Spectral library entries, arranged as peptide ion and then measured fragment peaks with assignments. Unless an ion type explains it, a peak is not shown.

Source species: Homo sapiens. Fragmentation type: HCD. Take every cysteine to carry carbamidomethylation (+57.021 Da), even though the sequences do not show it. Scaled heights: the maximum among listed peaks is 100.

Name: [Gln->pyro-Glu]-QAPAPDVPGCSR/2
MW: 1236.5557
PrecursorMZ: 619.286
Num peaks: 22
141.1023 7 AP-CO internal
169.0972 10 AP internal
175.1188 2 y1
185.0920 2 PD-CO internal
213.0867 28 PD internal
262.1515 2 y2
266.1505 2 PAP internal
280.1289 34 b3
312.1554 22 PDV internal
323.1719 5 a4
351.1655 15 b4
381.1765 19 PAPD internal
444.2057 35 y8(2+)
479.2031 4 y4
480.2439 2 PAPDV internal
559.2241 2 y5-NH3
563.2497 7 b6
576.2557 100 y5
675.3243 18 y6
790.3515 5 y7
887.4025 30 y8
958.4448 1 y9
Match confidence: 0.99

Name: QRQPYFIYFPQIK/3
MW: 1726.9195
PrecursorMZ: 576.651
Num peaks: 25
120.0816 63 Imm-F
129.1035 7 y1-H2O
130.0863 4 y1-NH3
136.0768 33 Imm-Y
147.1135 8 y1
226.1198 37 QP internal
255.6445 5 b4(2+)
260.1982 8 y2
283.1459 6 YF-CO internal
311.1398 6 YF internal
337.1749 19 b5(2+)
339.2055 11 PQI internal
396.2013 8 b3-NH3
410.7125 17 b6(2+)
413.2274 39 b3
485.3109 100 y4
632.3876 44 y5
656.3217 6 b5-NH3
673.3422 59 b5
795.4407 76 y6
803.3812 8 b6-NH3
820.4171 62 b6
908.5298 33 y7
933.4936 25 b7
1055.6047 21 y8
Match confidence: 0.98

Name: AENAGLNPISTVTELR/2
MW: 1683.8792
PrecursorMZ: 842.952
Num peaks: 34
171.1137 4 GL internal
173.0925 4 a2
175.1198 9 y1
183.1500 14 PI-CO internal
186.0880 7 NA internal
201.0878 9 b2
211.1449 6 PI internal
242.1511 4 AGL internal
243.1102 8 NAG internal
244.0931 3 EN internal
288.2039 13 y2
297.1211 6 b3-H2O
315.1308 12 b3
356.1950 6 NAGL internal
386.1687 5 b4
426.1619 5 b5-NH3
443.1890 6 b5
508.3029 4 y9(2+)
518.2992 6 y4
528.2799 4 a6
539.2495 7 b6-NH3
556.2722 4 b6
617.3674 5 y5
653.2932 5 b7-NH3
670.3237 4 b7
718.4162 8 y6
805.4488 22 y7
918.5324 8 y8
1015.5847 100 y9
1112.5996 5 y10-NH3
1129.6285 49 y10
1242.7169 9 y11
1299.7334 23 y12
1370.7562 4 y13
Match confidence: 0.99

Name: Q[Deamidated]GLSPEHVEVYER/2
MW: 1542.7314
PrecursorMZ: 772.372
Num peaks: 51
110.0696 7 Imm-H
157.0954 3 SP-CO internal
169.0589 9 b2-H2O
175.1171 22 y1
185.0903 3 SP internal
187.0694 25 b2
199.1058 5 PE-CO internal
201.1215 6 LS internal
209.1377 4 HV-CO internal
227.1026 7 PE internal
237.1343 5 HV internal
249.0980 5 EH-H2O internal
258.1449 5 GLS internal
267.1085 6 EH internal
282.1447 8 b3-H2O
287.1346 4 y2-NH3
300.1549 15 b3
304.1607 7 y2
314.1333 3 SPE internal
348.1648 3 EHV-H2O internal
364.1613 12 PEH internal
366.1777 4 EHV internal
369.1763 18 b4-H2O
387.1875 6 b4
450.1975 4 y3-NH3
451.1939 4 SPEH internal
463.2299 6 PEHV internal
466.2346 45 y7(2+)
467.2238 17 y3
521.7495 5 y8-H2O(2+)
530.7553 3 y8(2+)
566.2924 20 y4
570.2786 4 y9-H2O(2+)
579.2820 39 y9(2+)
592.2703 5 PEHVE internal
622.7983 20 y10(2+)
691.3376 4 PEHVEV internal
695.3351 50 y5
707.8497 5 y12(2+)
722.3471 4 a7
732.3300 6 b7-H2O
750.3406 5 b7
763.3664 15 precursor-H2O(2+)
794.4034 56 y6
831.4015 3 b8-H2O
931.4626 40 y7
960.4457 4 b9-H2O
1060.5042 23 y8
1140.5349 4 y9-NH3
1157.5569 100 y9
1244.5880 26 y10
Match confidence: 0.99

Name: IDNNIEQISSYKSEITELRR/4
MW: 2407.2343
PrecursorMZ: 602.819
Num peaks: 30
101.0715 7 Imm-Q
175.1192 17 y1
201.1236 45 a2
202.0821 5 DN-CO internal
222.6560 8 y3(2+)
229.0933 43 NN internal
229.1184 47 b2
230.0771 36 DN internal
258.1088 7 EQ internal
342.1775 7 NNI internal
343.1611 5 b3
344.1205 25 DNN internal
429.2086 5 a4
457.2041 20 b4
502.2794 5 y8(2+)
508.2406 5 YKSE internal
542.2941 7 a5
566.3279 6 y9(2+)
570.2879 8 b5
651.3538 7 y16(3+)
691.3768 20 y11(2+)
734.8922 86 y12(2+)
765.7243 6 y19(3+)
791.4348 53 y13(2+)
827.3884 5 b7
846.9518 16 y14-NH3(2+)
855.4636 46 y14(2+)
919.9852 100 y15(2+)
976.5289 32 y16(2+)
1033.5436 6 y17(2+)
Match confidence: 0.99